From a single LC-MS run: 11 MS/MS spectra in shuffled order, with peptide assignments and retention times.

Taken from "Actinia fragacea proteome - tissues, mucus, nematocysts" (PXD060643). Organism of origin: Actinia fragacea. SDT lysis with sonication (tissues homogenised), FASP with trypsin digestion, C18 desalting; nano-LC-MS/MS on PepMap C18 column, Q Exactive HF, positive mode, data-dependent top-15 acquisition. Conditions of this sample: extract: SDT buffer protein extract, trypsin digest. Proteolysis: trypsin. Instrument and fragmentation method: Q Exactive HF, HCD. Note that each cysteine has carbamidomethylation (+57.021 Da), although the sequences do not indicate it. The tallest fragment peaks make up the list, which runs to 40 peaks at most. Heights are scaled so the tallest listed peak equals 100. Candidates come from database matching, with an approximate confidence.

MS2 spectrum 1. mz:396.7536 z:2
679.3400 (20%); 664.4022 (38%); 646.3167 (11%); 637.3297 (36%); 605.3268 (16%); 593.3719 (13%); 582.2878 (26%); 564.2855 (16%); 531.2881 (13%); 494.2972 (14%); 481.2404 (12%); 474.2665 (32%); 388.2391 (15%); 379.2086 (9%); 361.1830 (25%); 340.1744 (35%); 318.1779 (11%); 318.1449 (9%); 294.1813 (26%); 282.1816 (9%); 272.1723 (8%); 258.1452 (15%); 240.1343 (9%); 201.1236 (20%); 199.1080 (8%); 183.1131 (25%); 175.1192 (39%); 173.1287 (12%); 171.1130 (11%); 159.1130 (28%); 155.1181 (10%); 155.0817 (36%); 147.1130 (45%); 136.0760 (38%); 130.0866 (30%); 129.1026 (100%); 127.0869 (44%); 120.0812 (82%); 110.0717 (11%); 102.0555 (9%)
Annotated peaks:
y1-18: 129.1026
y1-17: 130.0866
Y immonium: 136.0760
y1: 147.1130
b2-17: 183.1131
y2-17: 201.1236
b3-17: 282.1816
p-17^2+: 388.2391
y4: 494.2972
y5: 593.3719
y6: 664.4022
Best match: KAVYLAK [highly likely, 95%]
Elution time: 16.6 minutes

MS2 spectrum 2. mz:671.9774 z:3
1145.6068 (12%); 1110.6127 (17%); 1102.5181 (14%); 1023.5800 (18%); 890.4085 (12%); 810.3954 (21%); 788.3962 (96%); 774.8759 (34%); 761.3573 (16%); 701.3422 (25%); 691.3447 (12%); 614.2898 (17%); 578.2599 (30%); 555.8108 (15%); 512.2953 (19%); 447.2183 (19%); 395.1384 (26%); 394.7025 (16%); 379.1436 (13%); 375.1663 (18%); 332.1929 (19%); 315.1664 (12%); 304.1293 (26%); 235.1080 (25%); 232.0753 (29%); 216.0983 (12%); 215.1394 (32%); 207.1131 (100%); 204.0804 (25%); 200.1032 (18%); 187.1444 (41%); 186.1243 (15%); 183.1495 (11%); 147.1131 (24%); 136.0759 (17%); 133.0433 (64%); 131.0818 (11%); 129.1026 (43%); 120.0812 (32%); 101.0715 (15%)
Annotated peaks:
Q immonium: 101.0715
F immonium: 120.0812
y1-18: 129.1026
C(cam) immonium: 133.0433
y1: 147.1131
int. GK: 186.1243
int. AQ: 200.1032
int. CA-28: 204.0804
a2: 207.1131
int. CA: 232.0753
b2: 235.1080
y3-17: 315.1664
y3: 332.1929
int. FCA: 379.1436
y7^2+: 394.7025
b3: 395.1384
y4: 447.2183
y5: 578.2599
y6: 691.3447
y14^2+: 701.3422
y15^2+: 774.8759
y7: 788.3962
y16^2+: 810.3954
y17^2+: 890.4085
y10: 1102.5181
Best match: SFCAFGGGKDAQPLMDNAK [almost certain, 99%]
Elution time: 41.4 minutes

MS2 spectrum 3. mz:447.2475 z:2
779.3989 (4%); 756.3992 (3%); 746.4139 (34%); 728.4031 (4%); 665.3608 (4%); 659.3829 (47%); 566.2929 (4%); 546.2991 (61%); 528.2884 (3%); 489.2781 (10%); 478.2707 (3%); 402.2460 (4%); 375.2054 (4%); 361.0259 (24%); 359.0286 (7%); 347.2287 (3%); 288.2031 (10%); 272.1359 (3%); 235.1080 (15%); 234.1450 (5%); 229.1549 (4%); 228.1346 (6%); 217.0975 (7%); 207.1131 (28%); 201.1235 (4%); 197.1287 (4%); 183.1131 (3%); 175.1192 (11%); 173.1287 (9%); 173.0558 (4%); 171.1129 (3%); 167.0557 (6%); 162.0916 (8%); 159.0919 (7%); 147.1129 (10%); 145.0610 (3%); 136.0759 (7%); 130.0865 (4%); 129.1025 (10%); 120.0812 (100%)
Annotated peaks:
F immonium: 120.0812
int. GS: 145.0610
int. LG: 171.1129
int. SL-28: 173.1287
y1: 175.1192
int. SL-18: 183.1131
int. SL: 201.1235
a2: 207.1131
b2-18: 217.0975
int. LN: 228.1346
b2: 235.1080
y2-17: 272.1359
y3: 402.2460
y4: 489.2781
y5-18: 528.2884
y5: 546.2991
y6: 659.3829
y7-18: 728.4031
y7: 746.4139
Best match: FSLGSLNR [almost certain, 99%]
Elution time: 39.7 minutes

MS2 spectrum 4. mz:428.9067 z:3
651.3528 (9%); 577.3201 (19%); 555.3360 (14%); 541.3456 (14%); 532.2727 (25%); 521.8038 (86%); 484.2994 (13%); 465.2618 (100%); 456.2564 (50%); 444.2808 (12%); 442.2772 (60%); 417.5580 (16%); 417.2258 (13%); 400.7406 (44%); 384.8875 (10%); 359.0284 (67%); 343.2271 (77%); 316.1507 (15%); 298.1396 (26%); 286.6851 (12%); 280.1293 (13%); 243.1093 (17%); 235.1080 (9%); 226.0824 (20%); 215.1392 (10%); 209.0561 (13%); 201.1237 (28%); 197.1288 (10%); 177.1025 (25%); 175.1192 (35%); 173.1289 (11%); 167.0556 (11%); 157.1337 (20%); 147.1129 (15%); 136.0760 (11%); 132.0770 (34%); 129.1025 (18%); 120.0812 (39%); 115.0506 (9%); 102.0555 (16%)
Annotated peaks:
E immonium: 102.0555
y1: 175.1192
b2-17: 226.0824
b2: 243.1093
y5^2+: 286.6851
y6^2+: 343.2271
y7^2+: 400.7406
y8-18^2+: 456.2564
y8^2+: 465.2618
y4-17: 484.2994
y9^2+: 521.8038
y5-17: 555.3360
y10-17^2+: 577.3201
Best match: NQLEDLAGLRR [almost certain, 99%]
Elution time: 38.1 minutes

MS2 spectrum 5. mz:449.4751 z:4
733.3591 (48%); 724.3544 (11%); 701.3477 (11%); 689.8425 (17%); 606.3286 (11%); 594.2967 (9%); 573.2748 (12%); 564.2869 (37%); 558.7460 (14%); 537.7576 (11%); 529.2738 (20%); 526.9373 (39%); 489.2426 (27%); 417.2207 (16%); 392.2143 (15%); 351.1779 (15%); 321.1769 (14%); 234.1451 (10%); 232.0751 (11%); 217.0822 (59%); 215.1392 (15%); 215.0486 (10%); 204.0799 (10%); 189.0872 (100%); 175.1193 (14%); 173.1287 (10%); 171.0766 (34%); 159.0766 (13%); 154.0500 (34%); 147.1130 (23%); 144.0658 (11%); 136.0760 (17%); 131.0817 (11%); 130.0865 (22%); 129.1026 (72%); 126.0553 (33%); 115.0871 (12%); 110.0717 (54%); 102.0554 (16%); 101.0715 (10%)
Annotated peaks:
Q immonium: 101.0715
E immonium: 102.0554
H immonium: 110.0717
y1-18: 129.1026
y1-17: 130.0865
int. AS-28: 131.0817
y1: 147.1130
int. AS: 159.0766
a2: 189.0872
b2: 217.0822
y2: 234.1451
y3: 321.1769
y4: 392.2143
y13^3+: 489.2426
y14^3+: 526.9373
y5: 529.2738
y12^2+: 689.8425
y13-18^2+: 724.3544
y13^2+: 733.3591
Best match: SELSGLREEHQHASSK [almost certain, 99%]
Elution time: 9.1 minutes

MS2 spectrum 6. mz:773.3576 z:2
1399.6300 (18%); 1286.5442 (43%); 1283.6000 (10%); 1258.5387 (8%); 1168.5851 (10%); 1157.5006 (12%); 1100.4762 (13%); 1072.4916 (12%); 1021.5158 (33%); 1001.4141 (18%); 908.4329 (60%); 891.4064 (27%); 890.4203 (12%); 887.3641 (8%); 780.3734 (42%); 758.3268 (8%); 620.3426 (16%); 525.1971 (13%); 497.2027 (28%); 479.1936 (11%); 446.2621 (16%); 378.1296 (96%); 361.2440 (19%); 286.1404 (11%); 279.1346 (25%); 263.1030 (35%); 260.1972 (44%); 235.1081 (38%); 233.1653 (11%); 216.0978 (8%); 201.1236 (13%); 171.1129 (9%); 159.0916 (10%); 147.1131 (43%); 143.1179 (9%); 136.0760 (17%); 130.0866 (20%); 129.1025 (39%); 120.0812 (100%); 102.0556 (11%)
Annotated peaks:
F immonium: 120.0812
y1-18: 129.1025
y1-17: 130.0866
y1: 147.1131
int. VT: 201.1236
a2: 235.1081
y2: 260.1972
b2: 263.1030
y3: 361.2440
b3: 378.1296
a4: 497.2027
b4: 525.1971
y5: 620.3426
y6: 780.3734
y7-18: 890.4203
y7-17: 891.4064
y7: 908.4329
y8: 1021.5158
y9: 1168.5851
y10: 1283.6000
Best match: FDDFIQCCVTLK [almost certain, 99%]
Elution time: 58.8 minutes

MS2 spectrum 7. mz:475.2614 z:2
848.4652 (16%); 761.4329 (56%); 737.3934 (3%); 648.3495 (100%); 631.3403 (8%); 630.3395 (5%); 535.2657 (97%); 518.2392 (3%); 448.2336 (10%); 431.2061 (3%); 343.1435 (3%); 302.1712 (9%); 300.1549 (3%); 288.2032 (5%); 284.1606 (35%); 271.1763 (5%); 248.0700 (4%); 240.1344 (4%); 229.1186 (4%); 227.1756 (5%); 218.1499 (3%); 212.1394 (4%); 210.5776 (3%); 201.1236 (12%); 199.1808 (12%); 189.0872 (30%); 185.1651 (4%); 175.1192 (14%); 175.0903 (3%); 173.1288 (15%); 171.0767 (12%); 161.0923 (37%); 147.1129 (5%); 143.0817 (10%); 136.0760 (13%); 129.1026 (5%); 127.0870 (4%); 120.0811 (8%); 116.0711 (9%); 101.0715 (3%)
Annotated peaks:
a2: 161.0923
b2-18: 171.0767
int. SL-28: 173.1288
y1: 175.1192
b2: 189.0872
int. LL-28: 199.1808
int. SL: 201.1236
int. LL: 227.1756
int. SC: 248.0700
y2-17: 271.1763
b3-18: 284.1606
y2: 288.2032
b3: 302.1712
y3-17: 431.2061
y3: 448.2336
y4-17: 518.2392
y4: 535.2657
y5-18: 630.3395
y5: 648.3495
y6: 761.4329
y7: 848.4652
Best match: TSLLSCIR [almost certain, 99%]
Elution time: 38.4 minutes

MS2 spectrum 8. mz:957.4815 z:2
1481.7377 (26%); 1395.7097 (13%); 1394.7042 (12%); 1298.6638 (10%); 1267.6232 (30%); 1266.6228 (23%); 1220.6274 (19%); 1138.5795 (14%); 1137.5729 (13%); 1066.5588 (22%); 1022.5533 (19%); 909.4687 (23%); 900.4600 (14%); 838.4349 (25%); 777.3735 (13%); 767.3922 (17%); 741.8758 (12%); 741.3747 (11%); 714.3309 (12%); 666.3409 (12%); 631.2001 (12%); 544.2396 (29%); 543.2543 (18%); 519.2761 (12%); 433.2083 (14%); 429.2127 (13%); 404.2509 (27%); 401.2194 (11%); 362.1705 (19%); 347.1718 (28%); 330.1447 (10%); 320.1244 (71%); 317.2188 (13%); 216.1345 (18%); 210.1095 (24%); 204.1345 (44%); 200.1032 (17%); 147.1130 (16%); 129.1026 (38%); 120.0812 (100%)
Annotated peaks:
F immonium: 120.0812
y1-18: 129.1026
y1: 147.1130
y2: 204.1345
int. SK: 216.1345
y3: 317.2188
b3: 320.1244
y4: 404.2509
b4: 433.2083
y5: 519.2761
y6: 666.3409
y14^2+: 741.3747
y14^2+ isotope: 741.8758
y7: 767.3922
b7: 777.3735
y8: 838.4349
y9: 909.4687
y10: 1022.5533
y11: 1137.5729
y11 isotope: 1138.5795
y12: 1266.6228
y12 isotope: 1267.6232
y13: 1394.7042
y13 isotope: 1395.7097
y14: 1481.7377
Best match: DGFISKEDLAATFDSLGK [almost certain, 99%]
Elution time: 68.7 minutes

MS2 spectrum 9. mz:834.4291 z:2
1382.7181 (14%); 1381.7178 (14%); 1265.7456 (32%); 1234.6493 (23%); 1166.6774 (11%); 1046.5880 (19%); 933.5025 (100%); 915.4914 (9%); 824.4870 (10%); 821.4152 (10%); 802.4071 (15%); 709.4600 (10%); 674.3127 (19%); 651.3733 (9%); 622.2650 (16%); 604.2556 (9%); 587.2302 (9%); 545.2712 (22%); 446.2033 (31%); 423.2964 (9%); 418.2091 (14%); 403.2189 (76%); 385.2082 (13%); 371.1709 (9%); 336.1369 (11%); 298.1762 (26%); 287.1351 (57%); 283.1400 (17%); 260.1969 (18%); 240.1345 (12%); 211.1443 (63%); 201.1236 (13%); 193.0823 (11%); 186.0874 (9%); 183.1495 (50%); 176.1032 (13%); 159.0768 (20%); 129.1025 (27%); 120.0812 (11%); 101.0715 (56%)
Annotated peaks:
Q immonium: 101.0715
F immonium: 120.0812
b2: 159.0768
y2: 260.1969
int. PAN: 283.1400
b3: 287.1351
int. FGM: 336.1369
int. PANY: 446.2033
int. PANYV: 545.2712
b6-18: 604.2556
b6: 622.2650
y5: 651.3733
int. PANYVE: 674.3127
y8-18: 915.4914
y8: 933.5025
y9: 1046.5880
y11: 1234.6493
y12: 1381.7178
y12 isotope: 1382.7181
Best match: TGQFGMIPANYVEKI [almost certain, 99%]
Elution time: 65.3 minutes

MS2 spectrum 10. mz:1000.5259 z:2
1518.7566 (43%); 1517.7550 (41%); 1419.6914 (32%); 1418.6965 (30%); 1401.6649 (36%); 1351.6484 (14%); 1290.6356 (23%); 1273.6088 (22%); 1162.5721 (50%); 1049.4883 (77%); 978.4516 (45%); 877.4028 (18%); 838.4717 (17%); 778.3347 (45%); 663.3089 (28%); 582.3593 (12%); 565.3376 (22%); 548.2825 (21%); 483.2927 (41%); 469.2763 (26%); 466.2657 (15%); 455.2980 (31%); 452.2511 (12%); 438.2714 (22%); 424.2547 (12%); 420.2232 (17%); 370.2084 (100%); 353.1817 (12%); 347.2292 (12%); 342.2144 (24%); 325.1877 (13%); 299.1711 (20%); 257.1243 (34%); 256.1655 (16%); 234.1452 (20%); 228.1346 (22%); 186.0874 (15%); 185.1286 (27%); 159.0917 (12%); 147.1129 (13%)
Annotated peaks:
y1: 147.1129
W immonium: 159.0917
b2: 185.1286
int. AN: 186.0874
int. NI: 228.1346
y2: 234.1452
b3: 256.1655
int. QQ: 257.1243
int. ANI: 299.1711
a4: 342.2144
b4-17: 353.1817
b4: 370.2084
y3: 420.2232
a5: 455.2980
b5-17: 466.2657
int. IVQQ: 469.2763
b5: 483.2927
y4: 548.2825
b6-17: 565.3376
b6: 582.3593
y5: 663.3089
y6: 778.3347
b8: 838.4717
y7: 877.4028
y8: 978.4516
y9: 1049.4883
y10: 1162.5721
y11-17: 1273.6088
y11: 1290.6356
y12-17: 1401.6649
y12: 1418.6965
y12 isotope: 1419.6914
y13: 1517.7550
y13 isotope: 1518.7566
Best match: IAANIVQQLATVDDQWSK [almost certain, 99%]
Elution time: 73.6 minutes

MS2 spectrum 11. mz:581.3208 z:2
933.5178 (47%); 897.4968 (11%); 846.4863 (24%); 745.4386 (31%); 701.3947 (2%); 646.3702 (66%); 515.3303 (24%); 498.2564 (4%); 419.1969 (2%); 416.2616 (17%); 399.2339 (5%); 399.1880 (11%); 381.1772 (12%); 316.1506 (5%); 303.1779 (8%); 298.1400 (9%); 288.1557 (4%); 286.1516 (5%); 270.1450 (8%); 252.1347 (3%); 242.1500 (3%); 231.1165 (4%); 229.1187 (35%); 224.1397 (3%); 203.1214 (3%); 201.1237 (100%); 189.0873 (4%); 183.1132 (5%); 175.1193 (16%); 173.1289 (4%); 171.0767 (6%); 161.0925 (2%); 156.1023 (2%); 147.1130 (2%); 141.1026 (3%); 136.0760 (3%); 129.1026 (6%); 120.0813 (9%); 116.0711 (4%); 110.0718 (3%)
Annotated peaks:
int. ST-28: 161.0925
int. ST-18: 171.0767
y1: 175.1193
int. ST: 189.0873
a2: 201.1237
int. VM-28: 203.1214
b2: 229.1187
int. VM: 231.1165
int. LQ: 242.1500
y2-17: 286.1516
a3: 288.1557
b3-18: 298.1400
y2: 303.1779
b3: 316.1506
b4-18: 399.1880
y3-17: 399.2339
y3: 416.2616
int. STVM: 419.1969
b5-18: 498.2564
y4: 515.3303
y5: 646.3702
y6: 745.4386
y7: 846.4863
y8: 933.5178
Best match: DLSTVMVLQR [almost certain, 99%]
Elution time: 55.4 minutes